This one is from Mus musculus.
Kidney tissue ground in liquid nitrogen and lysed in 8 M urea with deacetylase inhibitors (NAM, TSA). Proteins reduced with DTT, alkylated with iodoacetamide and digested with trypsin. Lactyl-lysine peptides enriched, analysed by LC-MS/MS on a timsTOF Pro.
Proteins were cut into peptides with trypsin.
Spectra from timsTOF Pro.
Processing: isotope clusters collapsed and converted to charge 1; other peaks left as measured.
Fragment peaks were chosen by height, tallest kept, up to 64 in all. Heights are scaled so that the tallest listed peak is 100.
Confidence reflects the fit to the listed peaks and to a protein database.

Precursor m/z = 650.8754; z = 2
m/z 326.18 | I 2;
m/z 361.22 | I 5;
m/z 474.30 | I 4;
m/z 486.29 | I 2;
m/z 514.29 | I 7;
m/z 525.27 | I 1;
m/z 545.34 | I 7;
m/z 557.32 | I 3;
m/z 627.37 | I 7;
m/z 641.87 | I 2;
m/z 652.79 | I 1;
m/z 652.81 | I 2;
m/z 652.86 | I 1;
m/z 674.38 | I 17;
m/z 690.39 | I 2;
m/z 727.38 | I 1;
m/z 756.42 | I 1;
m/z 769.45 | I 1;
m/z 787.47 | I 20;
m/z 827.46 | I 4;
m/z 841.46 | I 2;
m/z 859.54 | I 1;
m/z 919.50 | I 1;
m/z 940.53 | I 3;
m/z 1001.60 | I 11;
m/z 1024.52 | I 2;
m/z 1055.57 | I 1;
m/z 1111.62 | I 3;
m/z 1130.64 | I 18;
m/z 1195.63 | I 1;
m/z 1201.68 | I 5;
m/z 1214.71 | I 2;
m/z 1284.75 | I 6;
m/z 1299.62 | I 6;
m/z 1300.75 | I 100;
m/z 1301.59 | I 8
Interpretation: VAEK[+86.0368]LEALSVR (90%)
Mods: hydroxyisobutyrylation on K4
Molecular formula: C57H101N15O19
Calculated monoisotopic mass: 1299.7398 Da
Mass error: -2.7 ppm
Share of listed intensity explained: 83%
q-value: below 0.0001
Protein match: Ran-specific GTPase-activating protein (Ranbp1, P34022)
Protein positions: 179-189
Protein's organism: Mus musculus
Neutral mass: 1299.736 Da
Fragment assignments: y3 +SVR at 361.22; y4 +L at 474.30; y5 +A at 545.34; y6 +E at 674.38; y7 +L at 787.47; y8 +K[+86.0368] at 1001.60; y9 +E at 1130.64; y10 +A at 1201.68; b4 at 514.29; b5 +L at 627.37; b6 +E at 756.42; b7 +A at 827.46; b8 +L at 940.53; y7-H2O at 769.45; y9-NH3++ at 557.32; a4 at 486.29; parent-H2O++ at 641.87; parent at 1300.75